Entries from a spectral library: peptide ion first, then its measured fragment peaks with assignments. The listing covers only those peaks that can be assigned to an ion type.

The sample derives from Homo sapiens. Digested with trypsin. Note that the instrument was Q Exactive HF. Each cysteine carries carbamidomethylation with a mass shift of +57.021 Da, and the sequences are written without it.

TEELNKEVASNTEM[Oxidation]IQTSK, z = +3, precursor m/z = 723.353
129.10,496 y_1-H2O|130.09,147 y_1-NH3|147.11,286 y_1|203.10,1000 a_2|
213.09,124 b_2-H2O|231.10,820 b_2|234.15,193 y_2|335.19,333 y_3|
360.14,304 b_3|445.24,142 y_4-H2O|446.23,118 y_4-NH3|463.25,234 y_4|
576.34,218 y_5|659.38,161 y_6-CH4SO|705.36,221 y_6-H2O|715.36,125 b_6|
788.42,157 y_7-CH4SO|826.40,136 b_7-H2O|844.41,367 b_7|852.42,296 y_7|
889.47,135 y_8-CH4SO|943.48,237 b_8|953.47,241 y_8|960.97,115 y_17-NH3++|
1014.51,116 b_9|1067.51,111 y_9|1090.54,118 y_10-CH4SO|1154.54,179 y_10|
1225.58,121 y_11
Posterior probability: 99%

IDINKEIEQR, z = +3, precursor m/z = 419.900
175.12,419 y_1|201.12,1000 a_2|229.12,229 b_2|303.18,303 y_2|
432.22,179 y_3|458.75,201 y_7++|545.31,427 y_4|572.81,181 y_9++|
674.35,623 y_5|802.45,326 y_6|916.49,335 y_7
Posterior probability: 99%